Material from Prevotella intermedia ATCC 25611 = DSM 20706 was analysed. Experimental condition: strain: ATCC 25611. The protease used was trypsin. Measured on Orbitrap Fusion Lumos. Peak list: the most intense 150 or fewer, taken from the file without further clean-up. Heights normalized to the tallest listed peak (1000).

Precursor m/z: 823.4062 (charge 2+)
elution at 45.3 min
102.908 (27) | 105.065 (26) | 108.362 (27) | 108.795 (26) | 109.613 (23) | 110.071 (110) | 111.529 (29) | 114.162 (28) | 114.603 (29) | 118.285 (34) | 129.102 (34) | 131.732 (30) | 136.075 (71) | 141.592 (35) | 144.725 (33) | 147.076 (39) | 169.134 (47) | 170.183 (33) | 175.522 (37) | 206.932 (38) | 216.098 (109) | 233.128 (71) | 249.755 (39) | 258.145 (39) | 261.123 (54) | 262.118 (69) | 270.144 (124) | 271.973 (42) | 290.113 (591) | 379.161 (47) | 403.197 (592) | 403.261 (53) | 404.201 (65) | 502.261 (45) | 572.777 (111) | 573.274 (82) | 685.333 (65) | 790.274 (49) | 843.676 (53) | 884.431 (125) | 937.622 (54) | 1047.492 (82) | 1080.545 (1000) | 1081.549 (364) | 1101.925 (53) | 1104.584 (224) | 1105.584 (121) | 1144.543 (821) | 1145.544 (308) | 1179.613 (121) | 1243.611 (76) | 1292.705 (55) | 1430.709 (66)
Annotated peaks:
- imm. Y, 136.08
- int PY-CO, 233.13
- int PY, 261.12
- a2, 262.12
- b2, 290.11
- int QYS, 379.16
- b3, 403.20
- b3 isotope, 404.20
- b4, 502.26
- y9 2+, 572.78
- y9 2+ isotope, 573.27
- y5, 685.33
- y7, 884.43
- y8, 1047.49
- y9-CH4SO, 1080.55
- y9-CH4SO isotope, 1081.55
- y9, 1144.54
- y9 isotope, 1145.54
- y10-CH4SO, 1179.61
- y10, 1243.61
- y11-CH4SO, 1292.71
Shortlist:
  SW[Oxidation]LVPYAQYSM[Oxidation]LR | 75%